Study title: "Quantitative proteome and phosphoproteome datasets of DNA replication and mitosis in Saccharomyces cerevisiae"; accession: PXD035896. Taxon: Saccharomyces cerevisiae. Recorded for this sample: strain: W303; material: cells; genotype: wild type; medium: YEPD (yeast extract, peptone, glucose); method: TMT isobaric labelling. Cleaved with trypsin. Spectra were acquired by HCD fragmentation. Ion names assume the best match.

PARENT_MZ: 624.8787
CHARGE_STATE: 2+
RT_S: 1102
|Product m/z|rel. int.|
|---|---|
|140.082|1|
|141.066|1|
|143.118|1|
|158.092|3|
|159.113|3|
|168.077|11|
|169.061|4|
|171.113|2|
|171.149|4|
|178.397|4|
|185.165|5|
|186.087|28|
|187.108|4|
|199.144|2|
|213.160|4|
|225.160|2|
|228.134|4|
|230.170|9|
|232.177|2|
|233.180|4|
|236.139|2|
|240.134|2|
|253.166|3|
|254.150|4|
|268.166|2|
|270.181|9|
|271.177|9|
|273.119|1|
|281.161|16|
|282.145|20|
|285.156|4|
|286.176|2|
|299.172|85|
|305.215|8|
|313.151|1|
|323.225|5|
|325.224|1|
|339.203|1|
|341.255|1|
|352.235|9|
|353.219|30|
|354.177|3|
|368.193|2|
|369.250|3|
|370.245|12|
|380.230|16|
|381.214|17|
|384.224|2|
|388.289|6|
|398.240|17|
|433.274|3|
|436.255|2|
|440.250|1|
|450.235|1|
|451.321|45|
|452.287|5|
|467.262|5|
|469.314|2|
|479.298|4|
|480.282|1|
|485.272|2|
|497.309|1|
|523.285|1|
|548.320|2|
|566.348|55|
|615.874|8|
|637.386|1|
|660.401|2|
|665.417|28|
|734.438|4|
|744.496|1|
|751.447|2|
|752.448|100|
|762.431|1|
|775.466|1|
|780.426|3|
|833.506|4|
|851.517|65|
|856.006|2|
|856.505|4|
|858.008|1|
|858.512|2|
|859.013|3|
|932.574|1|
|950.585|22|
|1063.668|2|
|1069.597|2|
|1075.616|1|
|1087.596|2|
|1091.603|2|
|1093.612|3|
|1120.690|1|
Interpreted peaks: 143.118 [GL-CO internal] | 158.092 [a2+] | 159.113 [VS-CO internal] | 168.077 [b2-H2O+] | 169.061 [b2-NH3+] | 171.113 [GL internal] | 171.149 [VV-CO internal] | 185.165 [LV-CO internal] | 186.087 [b2+] | 187.108 [VS internal] | 199.144 [VV internal] | 213.160 [LV internal] | 268.166 [VVS-H2O internal] | 270.181 [GLV internal] | 271.177 [a3+] | 281.161 [b3-H2O+] | 282.145 [b3-NH3+] | 286.176 [VVS internal] | 299.172 [b3+] | 305.215 [whole tag] | 369.250 [GLVV internal] | 370.245 [a4+] | 380.230 [b4-H2O+] | 381.214 [b4-NH3+] | 398.240 [b4+] | 451.321 [y1+] | 469.314 [a5+] | 479.298 [b5-H2O+] | 480.282 [b5-NH3+] | 497.309 [b5+] | 566.348 [y2+] | 615.874 [parent-H2O++] | 665.417 [y3+] | 734.438 [y4-H2O+] | 752.448 [y4+] | 780.426 [b8-H2O+] | 833.506 [y5-H2O+] | 851.517 [y5+] | 932.574 [y6-H2O+] | 950.585 [y6+] | 1063.668 [y7+] | 1120.690 [y8+]
Matches:
- QGLVVSVDK(+304.21) (secure)
Modifications: a TMTpro tag on K9 | Elemental formula: C49[13C]7H98N12[15N]2O17 | Calculated mass: 1247.7410 Da | Precursor mass error: +1.5 ppm | Intensity explained: 80% | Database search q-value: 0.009 | Protein: Multiprotein-bridging factor 1 (MBF1, O14467) | Protein positions: 38-46 | Species: Saccharomyces cerevisiae | Observed mass: 1247.743 Da | Order taken from the database: none